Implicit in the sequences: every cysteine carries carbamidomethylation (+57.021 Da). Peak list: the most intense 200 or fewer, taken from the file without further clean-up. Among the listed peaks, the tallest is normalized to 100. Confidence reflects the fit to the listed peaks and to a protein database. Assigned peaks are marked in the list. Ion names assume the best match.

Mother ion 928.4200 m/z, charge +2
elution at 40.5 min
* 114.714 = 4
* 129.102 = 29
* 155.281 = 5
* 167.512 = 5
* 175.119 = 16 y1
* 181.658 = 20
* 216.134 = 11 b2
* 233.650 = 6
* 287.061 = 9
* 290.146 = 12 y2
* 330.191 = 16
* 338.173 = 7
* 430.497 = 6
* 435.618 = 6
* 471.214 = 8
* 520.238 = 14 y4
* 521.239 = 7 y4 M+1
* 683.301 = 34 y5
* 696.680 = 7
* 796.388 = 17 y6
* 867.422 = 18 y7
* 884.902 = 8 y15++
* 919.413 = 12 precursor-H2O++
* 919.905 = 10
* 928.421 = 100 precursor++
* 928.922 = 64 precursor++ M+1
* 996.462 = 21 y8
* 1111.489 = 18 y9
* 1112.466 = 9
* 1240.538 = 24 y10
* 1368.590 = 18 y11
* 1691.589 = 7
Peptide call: SKGSQQEDEALYTEDR
Estimated confidence: secure, 99%
Calculated monoisotopic mass: 1854.8232 Da
Cleavages seen: 12 of 15
From protein: ESX-1 secretion-associated protein EspB (espB, P9WJD9)
Position in protein: 426-441
Precursor neutral mass: 1854.825 Da

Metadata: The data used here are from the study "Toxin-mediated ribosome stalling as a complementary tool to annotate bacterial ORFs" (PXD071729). Sample: Mycobacterium tuberculosis H37Rv. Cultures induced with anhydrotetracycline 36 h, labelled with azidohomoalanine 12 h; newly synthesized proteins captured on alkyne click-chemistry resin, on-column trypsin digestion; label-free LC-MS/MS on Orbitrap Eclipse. Protease: trypsin. What were the spectra measured on? Orbitrap Eclipse.